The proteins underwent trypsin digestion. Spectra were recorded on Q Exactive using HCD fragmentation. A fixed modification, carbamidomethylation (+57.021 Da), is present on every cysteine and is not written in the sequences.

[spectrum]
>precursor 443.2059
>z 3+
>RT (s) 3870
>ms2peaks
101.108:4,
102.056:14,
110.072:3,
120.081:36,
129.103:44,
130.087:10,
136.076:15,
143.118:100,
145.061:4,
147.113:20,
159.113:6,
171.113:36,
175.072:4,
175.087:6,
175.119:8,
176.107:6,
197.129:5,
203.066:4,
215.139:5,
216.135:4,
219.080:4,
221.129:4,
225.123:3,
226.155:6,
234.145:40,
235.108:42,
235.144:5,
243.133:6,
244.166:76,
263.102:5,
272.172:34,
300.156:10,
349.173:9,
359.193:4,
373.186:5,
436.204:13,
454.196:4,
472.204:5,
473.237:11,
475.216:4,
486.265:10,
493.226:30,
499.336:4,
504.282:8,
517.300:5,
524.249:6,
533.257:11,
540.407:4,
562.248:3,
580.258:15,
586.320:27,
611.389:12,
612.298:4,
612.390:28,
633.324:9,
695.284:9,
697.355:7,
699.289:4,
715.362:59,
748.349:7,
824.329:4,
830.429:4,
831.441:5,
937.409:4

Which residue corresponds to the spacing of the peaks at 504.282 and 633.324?
A gap of 129.042 fits glutamate (E), residue mass 129.043.

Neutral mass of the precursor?
Multiplying (m/z − 1.00728) by 3 gives a neutral mass of 1326.596 Da.

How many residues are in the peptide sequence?
12 residues.

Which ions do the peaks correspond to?
101.108	Imm-K
102.056	Imm-E
120.081	Imm-F
129.103	y1-H2O
130.087	y1-NH3
147.113	y1
175.087	y3++
216.135	y2-H2O
234.145	y2
235.108	a2
263.102	b2
349.173	y3
373.186	b3-H2O
436.204	y4
475.216	y5-H2O
493.226	y5
504.282	b4
524.249	y10-H2O++
533.257	y10++
562.248	y6-H2O
580.258	y6
633.324	b5
695.284	y7
748.349	b6
824.329	y8
937.409	y9

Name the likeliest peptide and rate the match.
DFKLEDSGSDSK [0.99]

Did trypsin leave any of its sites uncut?
1: after K3.

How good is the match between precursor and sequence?
Theoretical m/z 443.2053; mass error +1.5 ppm.

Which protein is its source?
Dihydrolipoyllysine-residue acetyltransferase component of pyruvate dehydrogenase complex, mitochondrial (LAT1, P12695), residues 121 to 132.

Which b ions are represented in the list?
b2, b4, b5 and b6.